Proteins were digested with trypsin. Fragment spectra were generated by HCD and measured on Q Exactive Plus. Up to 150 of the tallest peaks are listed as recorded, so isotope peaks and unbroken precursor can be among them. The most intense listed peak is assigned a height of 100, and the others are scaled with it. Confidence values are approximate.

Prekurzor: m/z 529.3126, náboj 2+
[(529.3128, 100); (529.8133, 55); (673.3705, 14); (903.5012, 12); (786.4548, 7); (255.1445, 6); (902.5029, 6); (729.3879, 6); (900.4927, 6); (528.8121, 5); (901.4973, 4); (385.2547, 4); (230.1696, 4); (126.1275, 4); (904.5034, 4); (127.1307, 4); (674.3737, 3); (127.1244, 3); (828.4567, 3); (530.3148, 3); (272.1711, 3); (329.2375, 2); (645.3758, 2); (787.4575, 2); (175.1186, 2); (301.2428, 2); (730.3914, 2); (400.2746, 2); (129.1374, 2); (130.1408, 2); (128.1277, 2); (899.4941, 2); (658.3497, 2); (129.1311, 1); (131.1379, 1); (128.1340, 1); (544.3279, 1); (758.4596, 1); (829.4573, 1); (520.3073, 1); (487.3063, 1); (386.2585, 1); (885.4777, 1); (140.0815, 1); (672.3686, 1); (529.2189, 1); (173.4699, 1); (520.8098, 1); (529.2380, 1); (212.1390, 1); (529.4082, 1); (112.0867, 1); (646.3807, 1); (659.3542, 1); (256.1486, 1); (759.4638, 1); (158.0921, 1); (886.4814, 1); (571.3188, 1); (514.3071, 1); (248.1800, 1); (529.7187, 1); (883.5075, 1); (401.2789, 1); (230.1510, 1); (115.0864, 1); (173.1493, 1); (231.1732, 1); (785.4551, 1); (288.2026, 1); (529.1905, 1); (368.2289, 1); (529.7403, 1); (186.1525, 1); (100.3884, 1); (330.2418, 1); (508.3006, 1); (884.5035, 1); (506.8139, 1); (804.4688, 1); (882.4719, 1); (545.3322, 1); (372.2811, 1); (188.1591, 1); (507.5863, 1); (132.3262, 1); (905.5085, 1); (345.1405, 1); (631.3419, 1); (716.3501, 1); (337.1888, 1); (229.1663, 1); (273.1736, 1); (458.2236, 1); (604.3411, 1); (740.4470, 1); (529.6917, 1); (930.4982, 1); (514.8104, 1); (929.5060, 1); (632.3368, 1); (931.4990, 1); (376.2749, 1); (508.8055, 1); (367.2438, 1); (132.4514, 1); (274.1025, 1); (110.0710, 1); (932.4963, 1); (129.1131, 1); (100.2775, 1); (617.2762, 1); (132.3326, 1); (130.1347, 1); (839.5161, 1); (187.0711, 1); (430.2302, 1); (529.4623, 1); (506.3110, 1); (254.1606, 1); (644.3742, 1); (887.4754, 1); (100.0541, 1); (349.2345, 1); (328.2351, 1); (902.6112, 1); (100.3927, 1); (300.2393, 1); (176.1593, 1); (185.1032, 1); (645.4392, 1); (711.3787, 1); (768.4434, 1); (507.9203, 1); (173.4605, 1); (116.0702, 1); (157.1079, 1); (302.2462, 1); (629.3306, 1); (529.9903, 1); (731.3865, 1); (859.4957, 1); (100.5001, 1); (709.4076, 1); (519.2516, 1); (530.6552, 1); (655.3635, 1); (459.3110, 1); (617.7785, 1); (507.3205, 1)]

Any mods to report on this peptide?
Modified: yes (a TMT 6/10/11-plex tag on the N-terminus).

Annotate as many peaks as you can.
175.1186 -> y1; 272.1711 -> y2; 385.2547 -> y3; 571.3188 -> y5; 658.3497 -> y6; 729.3879 -> y7; 329.2375 -> b1; 400.2746 -> b2; 487.3063 -> b3; 544.3279 -> b4; 673.3705 -> b5; 786.4548 -> b6; 883.5075 -> b7; 157.1079 -> y1-H2O; 158.0921 -> y1-NH3; 254.1606 -> y2-H2O; 255.1445 -> y2-NH3; 367.2438 -> y3-H2O; 368.2289 -> y3-NH3; 711.3787 -> y7-H2O; 655.3635 -> b5-H2O; 768.4434 -> b6-H2O; 301.2428 -> a1; 372.2811 -> a2; 459.3110 -> a3; 645.3758 -> a5; 758.4596 -> a6; 520.3073 -> precursor-H2O^2; 529.3128 -> precursor^2; 187.0711 -> int. GE; 274.1025 -> int. SGE; 345.1405 -> int. ASGE; 112.0867 -> Imm-R-NH3; 129.1131 -> Imm-R; 230.1696 -> intact tag; 126.1275 -> tag reporter; 127.1244 -> tag reporter; 127.1307 -> tag reporter; 128.1277 -> tag reporter; 128.1340 -> tag reporter; 129.1311 -> tag reporter; 129.1374 -> tag reporter; 130.1347 -> tag reporter; 130.1408 -> tag reporter; 131.1379 -> tag reporter; 231.1732 -> intact tag 13C; 256.1486 -> y2-NH3 13C; 273.1736 -> y2 13C; 302.2462 -> a1 13C; 330.2418 -> b1 13C; 386.2585 -> y3 13C; 401.2789 -> b2 13C; 520.8098 -> precursor-H2O^2 13C; 545.3322 -> b4 13C; 646.3807 -> a5 13C; 659.3542 -> y6 13C; 674.3737 -> b5 13C; 730.3914 -> y7 13C; 759.4638 -> a6 13C; 787.4575 -> b6 13C; 884.5035 -> b7 13C

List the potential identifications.
[+229.1629]-VASGEIPR
Reliability: almost certain, 99%

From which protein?
Serine hydroxymethyltransferase (CTHT_0016310, G0S282, Chaetomium thermophilum), residues 452 to 459.

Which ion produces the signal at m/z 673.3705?
The peak at m/z 673.3705 belongs to b5, i.e. the first 5 residues (VASGE), charge 1+.

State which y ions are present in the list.
y1, y2, y3, y5, y6 and y7.

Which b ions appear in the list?
b1, b2, b3, b4, b5, b6 and b7.